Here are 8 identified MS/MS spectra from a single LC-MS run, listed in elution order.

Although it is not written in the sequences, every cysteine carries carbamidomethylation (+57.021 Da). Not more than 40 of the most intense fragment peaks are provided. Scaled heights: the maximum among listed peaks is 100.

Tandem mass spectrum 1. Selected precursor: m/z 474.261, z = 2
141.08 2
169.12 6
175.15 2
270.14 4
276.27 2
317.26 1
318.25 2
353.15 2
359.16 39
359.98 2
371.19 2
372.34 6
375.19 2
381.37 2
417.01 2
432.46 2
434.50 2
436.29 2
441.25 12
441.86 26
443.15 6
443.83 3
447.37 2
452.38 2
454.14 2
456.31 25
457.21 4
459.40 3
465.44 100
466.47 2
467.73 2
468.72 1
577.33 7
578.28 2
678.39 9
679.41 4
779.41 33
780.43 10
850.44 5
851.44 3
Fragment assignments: y1 at 175.15, y3 at 375.19, y5 at 577.33, y6 at 678.39, y7 at 779.41, y8 at 850.44, b2 at 169.12, b3 at 270.14, b4 at 371.19, b4-H2O at 353.15, b5-H2O at 454.14, a2 at 141.08, parent-H2O^2 at 465.44, y5 13C at 578.28, y6 13C at 679.41, y7 13C at 780.43, y8 13C at 851.44
Likeliest peptide: PATTTTVTR
Confidence in the match: very strong, 99%
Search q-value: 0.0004 | Organism: Escherichia coli

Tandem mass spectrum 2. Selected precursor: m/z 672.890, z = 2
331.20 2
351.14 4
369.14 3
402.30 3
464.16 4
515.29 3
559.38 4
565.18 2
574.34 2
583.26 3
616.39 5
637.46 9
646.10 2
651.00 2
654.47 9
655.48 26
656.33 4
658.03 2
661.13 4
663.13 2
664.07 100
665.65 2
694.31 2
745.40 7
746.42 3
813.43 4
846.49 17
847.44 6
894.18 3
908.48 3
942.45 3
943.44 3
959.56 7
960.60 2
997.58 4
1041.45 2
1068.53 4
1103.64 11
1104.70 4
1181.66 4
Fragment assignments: y3 at 331.20, y4 at 402.30, y5 at 515.29, y6 at 616.39, y7 at 745.40, y8 at 846.49, y9 at 959.56, y11 at 1103.64, y9-NH3 at 942.45, b4-NH3 at 369.14, b6-NH3 at 583.26, b8-NH3 at 813.43, b10-NH3 at 997.58, b11-NH3 at 1068.53, b12-NH3 at 1181.66, parent-H2O^2 at 664.07, y7 13C at 746.42, y8 13C at 847.44, y9 13C at 960.60, y11 13C at 1104.70
Likeliest peptide: QIGSLTETLAAIK
Confidence in the match: very strong, 99%
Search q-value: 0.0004 | Organism: Escherichia coli

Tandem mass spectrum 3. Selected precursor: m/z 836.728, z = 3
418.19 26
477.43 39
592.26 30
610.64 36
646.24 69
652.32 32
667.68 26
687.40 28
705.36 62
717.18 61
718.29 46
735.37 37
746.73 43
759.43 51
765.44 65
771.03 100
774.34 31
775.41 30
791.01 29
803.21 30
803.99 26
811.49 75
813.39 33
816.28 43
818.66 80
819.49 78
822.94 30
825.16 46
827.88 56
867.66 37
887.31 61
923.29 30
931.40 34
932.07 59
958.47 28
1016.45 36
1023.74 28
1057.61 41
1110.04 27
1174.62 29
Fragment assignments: y3 at 418.19, y6 at 717.18, y11^2 at 667.68, y13^2 at 746.73, y15^2 at 867.66, y18^2 at 1023.74, b8 at 774.34, b9 at 887.31, b10 at 1016.45, b12 at 1174.62, y5 or b7 at 646.24, y16^2 or b18^2 at 931.40
Likeliest peptide: ATSSDLAQIESALNEM[Oxidation]IANNQDR isolated at M+1
Confidence in the match: strong, 85%
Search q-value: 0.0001 | Organism: Escherichia coli

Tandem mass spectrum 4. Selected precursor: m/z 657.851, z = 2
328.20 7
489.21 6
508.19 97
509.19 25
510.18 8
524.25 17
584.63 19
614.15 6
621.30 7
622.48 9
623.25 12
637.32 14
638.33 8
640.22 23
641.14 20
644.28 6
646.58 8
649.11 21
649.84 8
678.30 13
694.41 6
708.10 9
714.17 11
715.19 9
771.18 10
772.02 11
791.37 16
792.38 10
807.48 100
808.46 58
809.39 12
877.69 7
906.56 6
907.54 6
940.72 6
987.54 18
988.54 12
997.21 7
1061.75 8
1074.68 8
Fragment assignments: y4 at 508.19, y5 at 621.30, y6 at 678.30, y7 at 791.37, y9 at 987.54, b3 at 328.20, b5 at 524.25, b6 at 637.32, b7 at 694.41, b8 at 807.48, b9 at 906.56, parent-H2O^2 at 649.11, y4 13C at 509.19, y7 13C at 792.38, b8 13C at 808.46, y9 13C at 988.54
Likeliest peptide: VEVPVLGIVENM[Oxidation]
Confidence in the match: very strong, 99%
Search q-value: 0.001 | Organism: Escherichia coli

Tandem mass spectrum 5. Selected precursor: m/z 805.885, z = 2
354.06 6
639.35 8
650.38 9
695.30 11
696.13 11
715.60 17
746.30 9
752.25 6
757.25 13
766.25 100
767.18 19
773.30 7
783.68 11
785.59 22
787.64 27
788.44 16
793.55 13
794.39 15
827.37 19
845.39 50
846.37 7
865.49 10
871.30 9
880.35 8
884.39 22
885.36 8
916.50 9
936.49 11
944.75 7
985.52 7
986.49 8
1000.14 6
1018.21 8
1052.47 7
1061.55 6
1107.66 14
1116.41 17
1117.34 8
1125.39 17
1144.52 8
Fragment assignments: y3 at 354.06, y6 at 695.30, y7 at 766.25, y8 at 865.49, y9 at 936.49, b7 at 746.30, b8 at 845.39, b9 at 916.50, b11 at 1144.52, b8-H2O at 827.37, y7 13C at 767.18, b8 13C at 846.37
Likeliest peptide: VLDDTMAVADILTSM[Oxidation]
Confidence in the match: strong, 90%
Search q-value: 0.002 | Organism: Escherichia coli

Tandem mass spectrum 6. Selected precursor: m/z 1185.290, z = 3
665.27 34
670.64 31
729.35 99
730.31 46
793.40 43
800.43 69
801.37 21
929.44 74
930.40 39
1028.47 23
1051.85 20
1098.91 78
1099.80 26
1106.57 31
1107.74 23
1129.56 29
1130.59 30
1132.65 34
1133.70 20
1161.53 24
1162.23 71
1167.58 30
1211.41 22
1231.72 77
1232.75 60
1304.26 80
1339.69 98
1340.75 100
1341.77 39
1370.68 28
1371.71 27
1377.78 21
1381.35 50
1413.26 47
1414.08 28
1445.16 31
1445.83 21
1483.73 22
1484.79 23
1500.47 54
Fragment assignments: y6 at 729.35, y7 at 800.43, y8 at 929.44, y9 at 1028.47, y10 at 1129.56, y12 at 1339.69, y22^2 at 1161.53, y23^2 at 1211.41, y27^2 at 1445.16, b20^2 at 1051.85, b26^2 at 1377.78, b27^2 at 1413.26, b25-H2O^2 at 1304.26, y6 13C at 730.31, y7 13C at 801.37, y8 13C at 930.40, y12 13C at 1340.75
Likeliest peptide: NQLPLVEPEIVPVGATIDDTLPITVEAPEACPR
Confidence in the match: strong, 90%
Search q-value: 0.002 | Organism: Escherichia coli

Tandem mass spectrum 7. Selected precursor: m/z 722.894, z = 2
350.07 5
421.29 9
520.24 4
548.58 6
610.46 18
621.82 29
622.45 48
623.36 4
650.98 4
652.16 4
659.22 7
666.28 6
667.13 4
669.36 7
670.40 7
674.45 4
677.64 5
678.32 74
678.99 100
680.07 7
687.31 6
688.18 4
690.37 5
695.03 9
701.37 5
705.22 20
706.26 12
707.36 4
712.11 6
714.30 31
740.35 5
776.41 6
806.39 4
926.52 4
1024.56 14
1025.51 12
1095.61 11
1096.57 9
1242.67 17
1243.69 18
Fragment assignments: y4 at 421.29, y5 at 520.24, y7 at 705.22, y8 at 776.41, b7 at 669.36, b8 at 740.35, b11 at 1024.56, b12 at 1095.61, b13 at 1242.67, y7-H2O at 687.31, parent-H2O^2 at 714.30, b12 13C at 1096.57
Likeliest peptide: LGGAQEIANAVAFLA
Confidence in the match: strong, 90%
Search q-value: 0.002 | Organism: Escherichia coli

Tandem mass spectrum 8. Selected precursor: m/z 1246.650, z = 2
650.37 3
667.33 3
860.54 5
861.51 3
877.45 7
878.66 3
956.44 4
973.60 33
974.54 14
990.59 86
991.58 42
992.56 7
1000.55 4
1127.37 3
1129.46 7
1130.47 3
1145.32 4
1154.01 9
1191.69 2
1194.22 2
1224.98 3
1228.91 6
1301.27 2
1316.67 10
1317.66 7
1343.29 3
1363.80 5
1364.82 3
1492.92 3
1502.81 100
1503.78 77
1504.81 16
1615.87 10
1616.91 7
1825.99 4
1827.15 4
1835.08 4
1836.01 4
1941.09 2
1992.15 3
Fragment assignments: y11 at 1000.55, y12 at 1129.46, y15 at 1502.81, y16 at 1615.87, y18 at 1825.99, b6 at 667.33, b8 at 877.45, b9 at 990.59, b12 at 1363.80, b13 at 1492.92, b17 at 1835.08, b6-NH3 at 650.37, b8-NH3 at 860.54, b9-NH3 at 973.60, b8-NH3 13C at 861.51, b9-NH3 13C at 974.54, b9 13C at 991.58, y12 13C at 1130.47, b12 13C at 1364.82, y15 13C at 1503.78, y16 13C at 1616.91, y18 13C at 1827.15, b17 13C at 1836.01
Likeliest peptide: LNVPENPIIPYIEGDGIGVDVTPA
Confidence in the match: strong, 90%
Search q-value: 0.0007 | Organism: Escherichia coli

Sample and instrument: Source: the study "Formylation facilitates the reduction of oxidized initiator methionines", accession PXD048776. Sample: Escherichia coli. Conditions of this sample: method: C18 nanoLC, Orbitrap Fusion Lumos, positive mode, DDA CID. Enzyme: trypsin. Fragmentation technique: CID. The fragment scans are low resolution (about ±0.5 m/z).